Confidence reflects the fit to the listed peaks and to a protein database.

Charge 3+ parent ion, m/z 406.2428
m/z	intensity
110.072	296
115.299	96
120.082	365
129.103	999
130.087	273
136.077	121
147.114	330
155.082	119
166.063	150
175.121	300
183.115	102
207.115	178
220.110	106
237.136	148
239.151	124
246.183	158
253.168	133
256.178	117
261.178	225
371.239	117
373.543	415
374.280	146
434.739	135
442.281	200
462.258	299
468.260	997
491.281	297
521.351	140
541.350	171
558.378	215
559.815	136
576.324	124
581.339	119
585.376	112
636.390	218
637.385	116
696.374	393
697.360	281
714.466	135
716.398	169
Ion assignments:
mz,ion
129.103,y1-18
468.260,b4
696.374,b6
120.082,immonium F
147.114,y1
130.087,y1-17
261.178,y4^2
246.183,y2
374.280,y3
521.351,y4
239.151,b2-17
581.339,b5
256.178,b2
Assignment: VRPDIDFKVK [secure]
Mods: none | Calculated monoisotopic mass: 1215.6976 Da | Precursor mass error: +7.4 ppm | Matched intensity: 47% | Cleavages seen: 7 of 9 | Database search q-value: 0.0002 | From protein: HTH-type transcriptional regulator CysL (DEACI_0679, A0A8S0X3E7) | Taxon: Acididesulfobacillus acetoxydans | Measured neutral mass: 1215.707 Da | Order taken from the database: V1-R2, P3-D4

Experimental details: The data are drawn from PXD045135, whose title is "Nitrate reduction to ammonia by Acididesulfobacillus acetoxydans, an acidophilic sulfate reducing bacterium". Sample species: Acididesulfobacillus acetoxydans. Enzymatic digestion was performed using trypsin. Which instrument and fragmentation? Orbitrap Exploris 480 and HCD.